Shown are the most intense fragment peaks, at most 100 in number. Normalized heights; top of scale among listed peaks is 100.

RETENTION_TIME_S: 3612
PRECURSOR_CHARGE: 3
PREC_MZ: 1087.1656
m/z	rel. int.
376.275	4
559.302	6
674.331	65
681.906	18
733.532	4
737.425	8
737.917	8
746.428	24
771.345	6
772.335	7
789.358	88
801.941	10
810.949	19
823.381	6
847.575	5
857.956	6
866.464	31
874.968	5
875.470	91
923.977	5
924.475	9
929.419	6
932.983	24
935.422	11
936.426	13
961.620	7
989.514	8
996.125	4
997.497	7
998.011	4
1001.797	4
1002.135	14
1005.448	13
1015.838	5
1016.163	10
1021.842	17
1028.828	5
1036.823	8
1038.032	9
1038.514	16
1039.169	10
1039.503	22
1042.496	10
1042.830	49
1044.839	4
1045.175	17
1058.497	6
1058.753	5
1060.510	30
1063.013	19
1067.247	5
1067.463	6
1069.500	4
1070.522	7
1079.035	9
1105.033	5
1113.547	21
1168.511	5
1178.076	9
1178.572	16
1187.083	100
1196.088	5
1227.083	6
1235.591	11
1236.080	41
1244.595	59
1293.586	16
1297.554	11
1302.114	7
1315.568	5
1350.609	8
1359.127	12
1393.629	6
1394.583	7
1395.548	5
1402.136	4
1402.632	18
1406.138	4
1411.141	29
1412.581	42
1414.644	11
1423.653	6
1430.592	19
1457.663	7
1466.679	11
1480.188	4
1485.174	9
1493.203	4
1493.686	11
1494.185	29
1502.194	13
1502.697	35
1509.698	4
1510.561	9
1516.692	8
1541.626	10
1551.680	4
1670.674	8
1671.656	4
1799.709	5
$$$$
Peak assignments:
y1 +K(tmt): 376.275
y2 +K(tmt): 733.532
y3 +N: 847.575
y4 +N: 961.620
y7++ +MNR: 681.906
y8++ +E: 746.428
y9++ +E: 810.949
y10++ +E: 875.470
y11++ +D: 932.983
y12++ +E: 997.497
y13++ +Y: 1079.035
y15++ +FS(ph): 1236.080
y16++ +D: 1293.586
b3 +(tmt)-SQN: 559.302
b4 +D: 674.331
b5 +D: 789.358
b6 +F: 936.426
b10: 1510.561
y8-H2O++: 737.425
y8-NH3++: 737.917
y9-H2O++: 801.941
y10-H2O++: 866.464
y11-H2O++: 923.977
y11-NH3++: 924.475
y13-NH3++: 1070.522
y14-H3PO4++: 1113.547
y15-H3PO4++: 1187.083
y16-H3PO4++: 1244.595
y17-H3PO4++: 1302.114
y18-H3PO4++: 1359.127
b5-H2O: 771.345
b5-NH3: 772.335
b7-H3PO4: 1005.448
b8-H3PO4: 1168.511
b9-H3PO4: 1297.554
b10-H3PO4: 1412.581
b11-H3PO4: 1541.626
b12-H3PO4: 1670.674
b13-H3PO4: 1799.709
b19-H3PO4++: 1393.629
Proposed sequence: (tmt)-SQNDDFS(ph)YEDEEEMNRNNK(tmt)K(tmt)
Chance of being right: 0.99
Chemical formula: C124[13C]12H211N33[15N]3O52PS
Theoretical neutral mass: 3258.4745 Da
Explained intensity: 57%
Bond coverage: 15 of 19
Protein: Uncharacterized protein (PF3D7_0307700, O97255)
Residues: 1624-1643
Species: Plasmodium falciparum
Measured neutral mass: 3258.475 Da
Order not shown by the fragments: S1-N3, M14-R16

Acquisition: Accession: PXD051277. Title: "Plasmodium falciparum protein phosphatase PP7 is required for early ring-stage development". Species: Plasmodium falciparum 3D7. The sample: strain: 3D7 DiCre PP7-HA:loxP; material: schizonts (saponin-lysed parasite pellet); medium: RPMI 1640 with Albumax II in human erythrocytes; extract: SMOAC phosphopeptide enrichment, basic reversed-phase fractionation; tmt channels: vehicle (DMSO) vs rapamycin-induced PP7 disruption, 5 each; fraction: fraction 4. The enzyme used for digestion was trypsin. Instrument = Orbitrap Eclipse; fragmentation = CID.